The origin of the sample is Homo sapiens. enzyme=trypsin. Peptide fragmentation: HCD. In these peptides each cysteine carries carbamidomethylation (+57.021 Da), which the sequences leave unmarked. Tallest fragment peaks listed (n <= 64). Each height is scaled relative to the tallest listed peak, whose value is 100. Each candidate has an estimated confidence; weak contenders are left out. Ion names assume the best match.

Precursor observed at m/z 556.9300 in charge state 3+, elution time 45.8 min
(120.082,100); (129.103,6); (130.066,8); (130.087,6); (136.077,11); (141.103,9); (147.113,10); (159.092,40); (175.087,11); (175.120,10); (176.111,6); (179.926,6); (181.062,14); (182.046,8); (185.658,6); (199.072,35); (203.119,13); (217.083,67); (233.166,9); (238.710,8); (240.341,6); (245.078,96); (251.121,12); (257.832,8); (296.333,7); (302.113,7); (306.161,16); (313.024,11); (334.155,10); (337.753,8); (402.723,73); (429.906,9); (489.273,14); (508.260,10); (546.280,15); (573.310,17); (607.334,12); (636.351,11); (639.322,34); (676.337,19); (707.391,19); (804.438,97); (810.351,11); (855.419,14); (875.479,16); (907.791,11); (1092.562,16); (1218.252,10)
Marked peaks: imm. F = 120.082 | y(1)-H2O = 129.103 | y(1)-NH3 = 130.087 | y(1) = 147.113 | imm. W = 159.092 | a(2) = 217.083 | b(2) = 245.078 | internal WD = 302.113 | internal FW-CO = 306.161 | internal FW = 334.155 | y(7)²⁺ = 402.723 | y(4) = 489.273 | y(10)²⁺ = 546.280 | y(5) = 636.351 | y(11)²⁺ = 639.322 | y(6) = 707.391 | y(7) = 804.438 | y(8) = 875.479
Interpretation: DEFWDTAPAFEGRK
Reliability: 99%
Mods: none; Explained intensity: 66%; Cleavages seen: 9 of 13; Precursor neutral mass: 1667.768 Da; Order not shown by the fragments: D1-E2, D5-T6, E11-R13